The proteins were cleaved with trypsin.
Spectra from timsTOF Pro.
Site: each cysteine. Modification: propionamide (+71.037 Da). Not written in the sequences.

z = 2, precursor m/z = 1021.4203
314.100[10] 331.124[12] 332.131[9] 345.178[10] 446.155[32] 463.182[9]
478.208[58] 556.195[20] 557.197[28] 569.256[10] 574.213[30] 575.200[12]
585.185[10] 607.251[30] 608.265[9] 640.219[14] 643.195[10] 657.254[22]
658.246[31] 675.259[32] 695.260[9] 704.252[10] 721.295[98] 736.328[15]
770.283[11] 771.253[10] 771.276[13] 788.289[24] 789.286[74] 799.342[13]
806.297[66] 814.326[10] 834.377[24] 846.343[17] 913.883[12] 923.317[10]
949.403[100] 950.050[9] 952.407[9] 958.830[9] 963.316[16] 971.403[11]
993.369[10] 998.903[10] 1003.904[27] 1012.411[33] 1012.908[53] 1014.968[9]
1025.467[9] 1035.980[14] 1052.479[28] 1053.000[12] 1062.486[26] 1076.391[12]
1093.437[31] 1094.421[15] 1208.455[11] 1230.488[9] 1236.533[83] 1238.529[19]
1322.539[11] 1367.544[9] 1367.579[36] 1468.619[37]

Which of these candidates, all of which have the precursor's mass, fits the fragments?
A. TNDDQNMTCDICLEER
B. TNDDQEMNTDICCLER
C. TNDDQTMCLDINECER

Choice C, TNDDQTMCLDINECER. Count of matched b and y ions: 5 for A, 5 for B and 17 for C.

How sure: 99%
Peak labels: 949.403 is y7; 721.295 is y5; 1236.533 is y9; 806.297 is b7; 478.208 is y3; 1012.908 is precursor-NH3++; 1468.619 is y11; 1367.579 is y10; 1012.411 is precursor-H2O++; 675.259 is b6; 446.155 is b4; 1093.437 is b9; 574.213 is b5; 607.251 is y4; 1062.486 is y8; 834.377 is y6; 788.289 is b7-H2O; 657.254 is b6-H2O; 556.195 is b5-H2O; 963.316 is b8-NH3; 913.883 is y14++; 1076.391 is b9-NH3; 331.124 is b3; 1208.455 is b10; 314.100 is b3-NH3